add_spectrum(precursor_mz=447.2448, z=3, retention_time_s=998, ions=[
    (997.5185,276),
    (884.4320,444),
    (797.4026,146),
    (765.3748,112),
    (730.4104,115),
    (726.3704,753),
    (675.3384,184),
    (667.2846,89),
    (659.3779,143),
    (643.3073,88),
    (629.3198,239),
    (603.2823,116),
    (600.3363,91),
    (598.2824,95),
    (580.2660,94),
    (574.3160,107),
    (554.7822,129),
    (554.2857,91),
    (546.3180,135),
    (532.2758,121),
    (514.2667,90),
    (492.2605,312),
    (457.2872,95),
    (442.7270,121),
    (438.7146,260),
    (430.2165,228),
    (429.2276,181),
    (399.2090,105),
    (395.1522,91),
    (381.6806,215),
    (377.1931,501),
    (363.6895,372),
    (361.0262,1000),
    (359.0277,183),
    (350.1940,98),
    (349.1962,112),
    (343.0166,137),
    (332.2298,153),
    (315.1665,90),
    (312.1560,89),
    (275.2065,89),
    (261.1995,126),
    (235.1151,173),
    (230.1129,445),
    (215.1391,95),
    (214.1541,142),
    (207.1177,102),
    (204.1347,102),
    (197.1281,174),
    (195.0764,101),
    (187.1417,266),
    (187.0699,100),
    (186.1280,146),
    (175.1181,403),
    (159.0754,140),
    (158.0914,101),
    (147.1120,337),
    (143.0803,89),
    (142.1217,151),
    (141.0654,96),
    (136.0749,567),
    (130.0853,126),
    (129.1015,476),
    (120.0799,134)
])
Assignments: 147.1120 y1, 332.2298 y2, 492.2605 y3, 629.3198 y4, 315.1665 y4++, 726.3704 y5, 363.6895 y5++, 797.4026 y6, 399.2090 y6++, 884.4320 y7, 442.7270 y7++, 997.5185 y8, 215.1391 b2, 129.1015 y1-H2O, 130.0853 y1-NH3, 554.2857 y9-H2O++, 554.7822 y9-NH3++, 197.1281 b2-H2O, 187.1417 a2, 395.1522 internal PHC[Carbamidomethyl], 580.2660 internal PHC[Carbamidomethyl]K[Carbamidomethyl]
Match: ITQLSAPHC[Carbamidomethyl]K[Carbamidomethyl]K, more likely than not

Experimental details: The sample was sourced from Mus musculus. Recorded for this sample: material: liver; extract: carbamyl-lysine peptide immunoenrichment. Peptides were produced with trypsin as the protease. The fragmentation method was HCD, and the measurements were made on Orbitrap Fusion Lumos.